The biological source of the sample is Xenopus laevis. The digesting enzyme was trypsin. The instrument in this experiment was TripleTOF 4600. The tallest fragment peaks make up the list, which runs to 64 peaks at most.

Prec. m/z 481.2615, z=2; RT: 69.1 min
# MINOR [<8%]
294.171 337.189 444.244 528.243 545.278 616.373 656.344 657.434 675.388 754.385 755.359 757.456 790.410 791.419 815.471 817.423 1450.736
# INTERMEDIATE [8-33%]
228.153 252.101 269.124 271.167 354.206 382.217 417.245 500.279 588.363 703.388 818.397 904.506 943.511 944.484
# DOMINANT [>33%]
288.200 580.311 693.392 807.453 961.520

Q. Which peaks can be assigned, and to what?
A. {"y2": 288.20, "y3": 417.25, "y4": 580.31, "y5": 693.39, "y7": 904.51, "b3": 269.12, "b5": 545.28, "y5-18": 675.39, "y6-17": 790.41, "b3-17": 252.10, "b5-17": 528.24}

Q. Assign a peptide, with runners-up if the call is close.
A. GPNIYELR
Est. probability: 99%
Other possibilities: none in contention

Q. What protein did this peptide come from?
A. Protein NipSnap homolog 2 isoform X1 (nipsnap2.S, A0A8J1MEA6), residues 209 to 216; number of other genes with the same peptide: 4.

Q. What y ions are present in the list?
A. y2, y3, y4, y5 and y7.

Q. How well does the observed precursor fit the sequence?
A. theoretical_mz=481.2587; error=+5.8 ppm.

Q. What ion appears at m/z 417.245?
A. The annotation at m/z 417.245 is y3, which stands for the last 3 residues (ELR), charge 1+.